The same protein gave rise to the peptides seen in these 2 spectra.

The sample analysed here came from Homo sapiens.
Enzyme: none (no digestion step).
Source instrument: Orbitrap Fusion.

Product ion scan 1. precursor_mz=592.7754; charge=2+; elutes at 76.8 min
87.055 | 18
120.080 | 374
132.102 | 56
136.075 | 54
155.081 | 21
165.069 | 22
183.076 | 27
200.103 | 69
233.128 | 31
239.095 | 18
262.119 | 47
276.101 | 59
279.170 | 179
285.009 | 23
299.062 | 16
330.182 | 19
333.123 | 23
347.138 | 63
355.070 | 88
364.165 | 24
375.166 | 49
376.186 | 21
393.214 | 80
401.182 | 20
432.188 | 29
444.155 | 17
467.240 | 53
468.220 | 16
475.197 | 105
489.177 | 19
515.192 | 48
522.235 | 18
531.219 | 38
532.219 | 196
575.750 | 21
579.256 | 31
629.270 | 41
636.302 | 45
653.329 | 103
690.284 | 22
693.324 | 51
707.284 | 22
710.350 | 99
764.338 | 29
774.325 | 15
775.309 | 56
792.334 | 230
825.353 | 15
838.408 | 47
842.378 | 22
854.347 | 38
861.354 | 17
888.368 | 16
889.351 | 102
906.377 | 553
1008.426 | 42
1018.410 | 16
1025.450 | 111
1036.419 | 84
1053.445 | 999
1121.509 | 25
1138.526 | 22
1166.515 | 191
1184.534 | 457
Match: AQM[+15.9949]QGPYNFI
Estimated probability: 99%
Fragment ions: [(87.055, "imm N"), (120.080, "imm F"), (132.102, "y_1"), (136.075, "imm Y"), (155.081, "internal GP"), (183.076, "b_2-NH3"), (200.103, "b_2"), (262.119, "internal NF"), (276.101, "internal QM[+15.9949]"), (279.170, "y_2"), (333.123, "internal M[+15.9949]QG"), (347.138, "b_3"), (375.166, "internal PYN"), (376.186, "y_3-NH3"), (393.214, "y_3"), (432.188, "internal GPYN"), (468.220, "b_5-CH4SO"), (475.197, "b_4"), (515.192, "b_5-NH3"), (522.235, "internal PYNF"), (532.219, "b_5"), (629.270, "b_6"), (636.302, "y_5-NH3"), (653.329, "y_5"), (693.324, "y_6-NH3"), (710.350, "y_6"), (764.338, "a_7"), (774.325, "b_7-H2O"), (775.309, "b_7-NH3"), (792.334, "b_7"), (838.408, "y_7"), (842.378, "b_8-CH4SO"), (888.368, "b_8-H2O"), (889.351, "b_8-NH3"), (906.377, "b_8"), (1025.450, "a_9"), (1036.419, "b_9-NH3"), (1053.445, "b_9"), (1184.534, "precursor")]

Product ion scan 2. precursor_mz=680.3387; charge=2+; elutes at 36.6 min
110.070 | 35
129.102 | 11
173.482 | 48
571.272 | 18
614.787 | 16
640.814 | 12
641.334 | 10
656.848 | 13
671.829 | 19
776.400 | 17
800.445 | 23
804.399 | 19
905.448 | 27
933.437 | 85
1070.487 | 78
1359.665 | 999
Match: RLNEQYEHASI
Estimated probability: 99%
Fragment ions: [(110.070, "imm H"), (571.272, "b_9 2+"), (614.787, "b_10 2+"), (641.334, "b_5"), (671.829, "precursor-NH3 2+"), (776.400, "a_6"), (804.399, "b_6"), (905.448, "a_7"), (933.437, "b_7"), (1070.487, "b_8"), (1359.665, "precursor")]

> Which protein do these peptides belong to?
Caprin-1 (CAPRIN1, Q14444).

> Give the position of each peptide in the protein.
RLNEQYEHASI (202-212), AQMQGPYNFI (364-373).

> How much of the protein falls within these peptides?
3% of the sequence (21 out of 709 residues).